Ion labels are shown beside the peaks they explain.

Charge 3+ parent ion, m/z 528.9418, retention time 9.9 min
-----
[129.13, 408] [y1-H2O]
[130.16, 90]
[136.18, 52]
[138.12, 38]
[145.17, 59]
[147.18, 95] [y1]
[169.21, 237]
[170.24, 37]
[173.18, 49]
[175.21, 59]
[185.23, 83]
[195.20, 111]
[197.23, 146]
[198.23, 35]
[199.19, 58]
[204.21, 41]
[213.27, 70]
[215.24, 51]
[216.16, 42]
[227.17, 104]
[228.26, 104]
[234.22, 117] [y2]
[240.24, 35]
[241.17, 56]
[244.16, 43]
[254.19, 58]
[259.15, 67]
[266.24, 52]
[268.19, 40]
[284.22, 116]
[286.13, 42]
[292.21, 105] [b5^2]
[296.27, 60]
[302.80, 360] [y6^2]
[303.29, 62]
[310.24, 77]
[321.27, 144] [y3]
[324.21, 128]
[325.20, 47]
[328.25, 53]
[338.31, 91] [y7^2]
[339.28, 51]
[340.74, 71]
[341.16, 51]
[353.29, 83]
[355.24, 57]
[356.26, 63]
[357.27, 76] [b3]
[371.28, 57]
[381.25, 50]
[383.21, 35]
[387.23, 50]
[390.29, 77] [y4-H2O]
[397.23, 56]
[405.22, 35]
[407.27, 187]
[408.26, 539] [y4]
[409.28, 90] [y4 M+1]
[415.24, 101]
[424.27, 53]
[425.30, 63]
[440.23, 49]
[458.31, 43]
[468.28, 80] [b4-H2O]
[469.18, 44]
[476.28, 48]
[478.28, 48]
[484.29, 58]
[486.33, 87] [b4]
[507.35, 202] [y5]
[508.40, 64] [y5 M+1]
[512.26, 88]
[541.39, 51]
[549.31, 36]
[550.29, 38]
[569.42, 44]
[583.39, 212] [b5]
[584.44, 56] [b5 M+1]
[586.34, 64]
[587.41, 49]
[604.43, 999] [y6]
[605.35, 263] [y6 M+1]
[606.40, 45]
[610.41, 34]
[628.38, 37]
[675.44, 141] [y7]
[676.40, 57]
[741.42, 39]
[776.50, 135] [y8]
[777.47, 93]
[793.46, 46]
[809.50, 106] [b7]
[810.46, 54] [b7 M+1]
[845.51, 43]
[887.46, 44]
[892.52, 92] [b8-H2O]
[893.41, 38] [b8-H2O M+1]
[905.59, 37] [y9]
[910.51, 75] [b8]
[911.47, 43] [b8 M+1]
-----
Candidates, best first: {"VKEEPPETAPVSSSK": "almost certain, 99%"}
Modifications: none | Formula: C68H113N17O26 | Calculated mass: 1583.8043 Da | Precursor error: -0.4 ppm | Explained intensity: 51% | Bond coverage: 12 of 14 | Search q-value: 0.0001 | Protein: Cleavage and polyadenylation specificity factor subunit 6 (LOC551973, A0A7M7IIC5) | Residues: 733-747 | Taxon: Apis mellifera | Neutral mass: 1583.804 Da | Stretches of unproven order: V1-E3

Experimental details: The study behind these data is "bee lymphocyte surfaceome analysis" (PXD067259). Material from Apis mellifera was analysed. Hemolymph hemocytes pelleted, washed with EDTA-DPBS or EDTA-ABC, cell-surface shaving with trypsin 1 h at 37°C, supernatant further digested 16 h, Omix tip cleanup; nano LC (uPAC column) on Orbitrap Exploris 240, 60 min DDA shotgun. Conditions of this sample: material: hemocytes; extract: cell-surface tryptic shaving peptides. The peptides result from digestion with trypsin. These are HCD spectra acquired on Orbitrap Exploris 240. Fragment tolerance: 0.5 m/z.